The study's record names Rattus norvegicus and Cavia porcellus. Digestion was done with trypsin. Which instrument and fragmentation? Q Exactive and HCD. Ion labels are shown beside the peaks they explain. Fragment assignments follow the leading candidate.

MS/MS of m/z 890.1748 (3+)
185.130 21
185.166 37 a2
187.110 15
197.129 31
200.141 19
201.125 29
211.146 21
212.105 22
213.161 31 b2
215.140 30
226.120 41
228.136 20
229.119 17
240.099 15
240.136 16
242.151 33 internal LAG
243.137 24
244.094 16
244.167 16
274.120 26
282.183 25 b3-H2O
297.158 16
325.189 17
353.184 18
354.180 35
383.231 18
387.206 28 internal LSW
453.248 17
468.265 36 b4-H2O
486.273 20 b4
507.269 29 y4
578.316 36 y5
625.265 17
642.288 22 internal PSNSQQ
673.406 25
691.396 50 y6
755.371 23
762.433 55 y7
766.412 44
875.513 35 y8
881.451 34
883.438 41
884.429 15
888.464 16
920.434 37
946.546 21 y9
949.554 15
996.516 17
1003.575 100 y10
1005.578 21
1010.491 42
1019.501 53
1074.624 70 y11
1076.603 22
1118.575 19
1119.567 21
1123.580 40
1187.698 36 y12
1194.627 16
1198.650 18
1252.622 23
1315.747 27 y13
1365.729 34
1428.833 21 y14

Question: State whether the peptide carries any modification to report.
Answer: No, none.

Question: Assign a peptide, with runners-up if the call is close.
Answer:
1. VLSWIPSNSQQLQLAGALAIANFAR (0.90)

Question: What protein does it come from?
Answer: Rap1 GTPase-GDP dissociation stimulator 1 (Rap1gds1, A0A0G2K1D2, Rattus norvegicus), residues 321 to 345.